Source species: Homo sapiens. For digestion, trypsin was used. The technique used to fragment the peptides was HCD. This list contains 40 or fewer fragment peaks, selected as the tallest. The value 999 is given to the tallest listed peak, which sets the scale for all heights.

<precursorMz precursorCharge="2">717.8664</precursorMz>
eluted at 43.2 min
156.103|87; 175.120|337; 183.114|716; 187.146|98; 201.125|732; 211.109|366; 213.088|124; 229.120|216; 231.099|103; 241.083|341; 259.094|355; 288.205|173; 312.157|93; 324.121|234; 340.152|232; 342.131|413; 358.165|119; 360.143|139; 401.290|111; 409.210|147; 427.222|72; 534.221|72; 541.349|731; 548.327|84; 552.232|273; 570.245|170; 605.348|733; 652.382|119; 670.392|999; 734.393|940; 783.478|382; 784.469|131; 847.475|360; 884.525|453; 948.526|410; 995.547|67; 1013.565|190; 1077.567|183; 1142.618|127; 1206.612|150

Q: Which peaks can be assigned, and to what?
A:
mz,ion
175.120,y(1) +R
288.205,y(2) +L
401.290,y(3) +L
548.327,y(4) +M(+15.99)
605.348,y(5) +G
734.393,y(6) +E
847.475,y(7) +I
948.526,y(8) +T
1077.567,y(9) +E
1206.612,y(10) +E
229.120,b(2) +EV
358.165,b(3) +E
541.349,y(5)-CH4SO
670.392,y(6)-CH4SO
783.478,y(7)-CH4SO
884.525,y(8)-CH4SO
1013.565,y(9)-CH4SO
1142.618,y(10)-CH4SO
211.109,b(2)-H2O
340.152,b(3)-H2O
570.245,b(5)-H2O
201.125,a(2)
213.088,internal-ET-H2O
231.099,internal-ET
241.083,internal-EE-H2O
259.094,internal-EE
342.131,internal-EET-H2O
360.143,internal-EET

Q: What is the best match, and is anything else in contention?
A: EVEETIEGM(+15.99)LLR
Posterior probability: 99%